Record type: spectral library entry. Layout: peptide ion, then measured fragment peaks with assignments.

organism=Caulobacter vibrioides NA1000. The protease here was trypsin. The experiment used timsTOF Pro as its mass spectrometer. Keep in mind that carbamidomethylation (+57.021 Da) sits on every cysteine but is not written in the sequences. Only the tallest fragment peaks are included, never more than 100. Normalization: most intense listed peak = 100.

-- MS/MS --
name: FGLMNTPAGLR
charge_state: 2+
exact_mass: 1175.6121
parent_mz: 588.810
217.134/5
288.202/2 (y2)
290.184/4 (a3)
314.101/2
318.177/20 (b3)
332.100/3
345.218/6 (y3)
345.641/4
347.128/2
347.139/2 (int MNT)
359.167/3
359.620/4
373.215/3
387.203/3
388.025/3
394.174/4
397.665/3
398.174/3
403.210/2
404.201/3
405.158/3
405.229/2
412.706/2
415.216/2
421.216/9 (y8-18^2)
432.221/3
447.120/4
449.217/3 (b4)
458.253/2
458.700/2
466.205/2
469.246/3
472.714/2
477.126/4
477.757/2 (y9-18^2)
478.755/2
481.215/3
487.774/2
490.247/4
496.288/5 (y5-17)
501.712/3
502.722/4
503.284/3
513.312/88 (y5)
514.210/8
516.286/2
544.736/2
556.832/2
564.264/3
565.313/3
566.801/4
570.329/2
572.231/2
574.327/5
574.624/3
579.802/7 (prec-18^2)
580.302/10 (prec-17^2)
581.232/3
581.251/3
581.735/6
590.631/3
596.352/2 (y6-18)
601.279/5
614.339/4
614.360/47 (y6)
619.348/3
644.336/4
646.295/3 (b6-18)
647.312/3
663.367/5
664.304/5 (b6)
675.346/5
702.191/2
710.381/20 (y7-18)
713.388/4
718.266/4
721.394/7
721.416/5
728.360/2
728.401/100 (y7)
745.324/2
766.363/2
819.426/2
832.362/2
840.386/2
842.413/7 (y8-17)
842.431/6
859.445/54 (y8)
860.419/5
870.415/4
902.490/4
907.460/2
954.511/2 (y9-18)
959.393/3
972.528/6 (y9)
972.537/7
1003.516/3
1029.551/14 (y10)
1031.416/18
1176.614/22 (prec)
ID confidence: confident

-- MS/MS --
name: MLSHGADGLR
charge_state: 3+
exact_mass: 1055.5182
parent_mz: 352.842
206.081/5
244.091/4 (int GAD)
270.939/5
273.091/7
276.182/7
281.898/3
281.920/3
297.155/8
321.176/6
325.156/2
328.193/4 (y3-17)
333.189/5
334.210/3
337.152/5
345.121/4
345.224/97 (y3)
346.240/5
363.181/19 (y7^2)
366.090/2
369.167/16
375.181/9
376.215/9
380.182/8
395.203/5 (int LSHG)
414.216/7
420.158/4
425.210/7
433.146/5
438.166/7
442.083/4
443.249/4
448.153/7
460.248/4 (y4)
471.238/6
479.215/6
480.197/2
496.247/26
510.263/4
514.262/8 (y5-17)
525.190/5
531.289/4 (y5)
532.294/4
533.306/7
536.203/5
546.060/3
546.341/2
570.305/8 (y6-18)
571.285/5 (y6-17)
576.276/8
581.267/4
588.307/100 (y6)
589.677/2
590.313/10
593.298/7
640.288/4
667.313/4
707.362/11 (y7-18)
725.361/6 (y7)
812.401/7 (y8)
813.394/5
ID confidence: probable

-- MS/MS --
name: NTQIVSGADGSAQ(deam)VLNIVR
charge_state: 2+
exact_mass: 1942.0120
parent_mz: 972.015
326.145/5 (b3-18)
328.198/6
344.154/7 (b3)
346.158/4
413.211/7
423.260/4
427.152/5
429.256/5
439.224/3 (b4-18)
445.272/5
457.238/26 (b4)
501.306/5 (y4)
504.293/3
540.325/3
556.305/18 (b5)
559.016/2
560.256/2
562.297/3
568.306/3
590.292/4
600.737/4
614.391/6 (y5)
615.340/3
626.343/8
628.320/4
630.286/5
637.290/2
646.332/5
672.325/3
672.378/3
682.360/3 (b7-18)
700.367/4 (b7)
713.469/2 (y6)
754.371/12 (b8-17)
757.538/3
785.578/2
810.520/3
864.473/3 (y17^2)
868.388/4
887.437/5
943.443/3 (b10)
955.495/1
1029.529/2
1030.494/3 (b11)
1057.622/4
1064.079/3
1064.466/3
1065.350/5
1068.179/3
1083.485/1 (b12-18)
1172.610/2 (y11)
1173.639/8
1174.622/2
1175.648/4
1243.641/3 (y12)
1300.665/4 (y13)
1300.716/4
1305.707/3
1387.726/4 (y14)
1487.754/4
1488.816/2
1600.903/3
1616.807/8
1926.017/21
1943.019/100 (prec)
ID confidence: probable